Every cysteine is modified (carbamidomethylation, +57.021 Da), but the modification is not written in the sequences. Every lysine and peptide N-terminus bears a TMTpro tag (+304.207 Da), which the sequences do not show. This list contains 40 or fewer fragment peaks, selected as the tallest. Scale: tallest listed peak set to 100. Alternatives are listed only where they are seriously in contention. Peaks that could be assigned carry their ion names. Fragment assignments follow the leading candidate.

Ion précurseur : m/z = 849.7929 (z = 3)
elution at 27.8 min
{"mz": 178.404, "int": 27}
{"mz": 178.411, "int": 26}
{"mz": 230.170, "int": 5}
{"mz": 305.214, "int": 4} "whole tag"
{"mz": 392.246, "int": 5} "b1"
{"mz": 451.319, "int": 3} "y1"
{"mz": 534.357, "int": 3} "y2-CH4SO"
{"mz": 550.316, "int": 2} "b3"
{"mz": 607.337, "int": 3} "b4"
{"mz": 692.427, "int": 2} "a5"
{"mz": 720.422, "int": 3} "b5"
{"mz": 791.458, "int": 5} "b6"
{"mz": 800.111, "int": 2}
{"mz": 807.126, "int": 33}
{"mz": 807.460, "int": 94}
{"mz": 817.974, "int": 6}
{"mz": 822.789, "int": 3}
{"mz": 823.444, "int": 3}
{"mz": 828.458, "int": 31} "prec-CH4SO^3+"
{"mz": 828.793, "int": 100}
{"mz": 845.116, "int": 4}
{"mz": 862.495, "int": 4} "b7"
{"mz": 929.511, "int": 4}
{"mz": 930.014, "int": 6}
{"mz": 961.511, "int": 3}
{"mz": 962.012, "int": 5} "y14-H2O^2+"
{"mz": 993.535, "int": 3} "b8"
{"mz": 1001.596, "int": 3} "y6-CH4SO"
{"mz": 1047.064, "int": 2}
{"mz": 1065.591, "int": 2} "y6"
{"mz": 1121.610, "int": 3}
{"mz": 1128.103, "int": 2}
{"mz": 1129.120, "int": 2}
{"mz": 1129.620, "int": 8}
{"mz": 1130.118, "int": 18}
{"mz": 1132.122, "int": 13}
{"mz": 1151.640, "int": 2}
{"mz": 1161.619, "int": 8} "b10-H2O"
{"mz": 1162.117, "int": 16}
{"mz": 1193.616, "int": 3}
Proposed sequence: SGTGIAAMSVM(ox)RPEQIM(ox)K (confidence 0.85)
PTMs: oxidation on M11 and oxidation on M17
Calculated monoisotopic mass: 2546.3516 Da
Error: +2.1 ppm
Intensity explained: 18%
Backbone bonds with an ion: 9 of 17
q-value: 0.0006
From protein: V-type proton ATPase 16 kDa proteolipid subunit c (ATP6V0C, P27449)
Location: 37-54

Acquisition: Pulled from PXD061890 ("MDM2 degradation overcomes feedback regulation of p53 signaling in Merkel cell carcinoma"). Sample species: Homo sapiens. Peptides were generated by digestion with trypsin. Mass spectrometer Orbitrap Fusion Lumos, fragmentation HCD.